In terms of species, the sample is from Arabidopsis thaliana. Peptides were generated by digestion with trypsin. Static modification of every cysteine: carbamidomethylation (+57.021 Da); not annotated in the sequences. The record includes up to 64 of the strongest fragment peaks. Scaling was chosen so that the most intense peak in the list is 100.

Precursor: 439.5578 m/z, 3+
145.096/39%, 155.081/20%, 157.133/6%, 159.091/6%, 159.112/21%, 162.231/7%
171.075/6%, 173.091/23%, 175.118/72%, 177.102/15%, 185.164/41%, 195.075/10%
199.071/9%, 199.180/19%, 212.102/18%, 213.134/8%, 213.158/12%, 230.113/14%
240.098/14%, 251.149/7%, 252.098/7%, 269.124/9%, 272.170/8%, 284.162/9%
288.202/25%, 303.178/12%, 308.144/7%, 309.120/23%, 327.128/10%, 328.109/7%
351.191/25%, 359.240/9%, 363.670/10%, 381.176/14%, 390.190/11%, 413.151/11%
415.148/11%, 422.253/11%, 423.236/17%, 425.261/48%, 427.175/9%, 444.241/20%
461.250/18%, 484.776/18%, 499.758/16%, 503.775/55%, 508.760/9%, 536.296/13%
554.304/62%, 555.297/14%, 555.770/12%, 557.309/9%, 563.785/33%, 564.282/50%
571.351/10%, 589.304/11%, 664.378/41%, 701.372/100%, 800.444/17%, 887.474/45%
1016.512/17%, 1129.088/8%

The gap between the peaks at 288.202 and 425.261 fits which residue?
Observed 137.059, residue mass 137.059, matched to histidine (H).

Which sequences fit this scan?
ATQESVFEHLR
P(correct): 0.99

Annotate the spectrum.
145.096: a2
155.081: b2-H2O
173.091: b2
175.118: y1
212.102: int TQ-H2O
213.134: y3(2+)
230.113: int TQ
251.149: int HL
288.202: y2
351.191: y5(2+)
425.261: y3
444.241: y7(2+)
499.758: y8-H2O(2+)
508.760: y8(2+)
536.296: y4-H2O
554.304: y4
563.785: y9-H2O(2+)
564.282: y9-NH3(2+)
701.372: y5
800.444: y6
887.474: y7
1016.512: y8

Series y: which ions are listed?
y1, y2, y3, y4, y5, y6, y7 and y8.

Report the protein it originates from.
Transcriptional corepressor SEUSS (SEU, Q8W234), residues 424 to 434; number of other genes with the same peptide: 5.

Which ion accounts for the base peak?
The ion y5 gives the peak at m/z 701.372; it corresponds to the last 5 residues (FEHLR), charge 1+.

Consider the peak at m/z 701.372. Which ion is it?
m/z 701.372 = y5; the last 5 residues (FEHLR), charge 1+.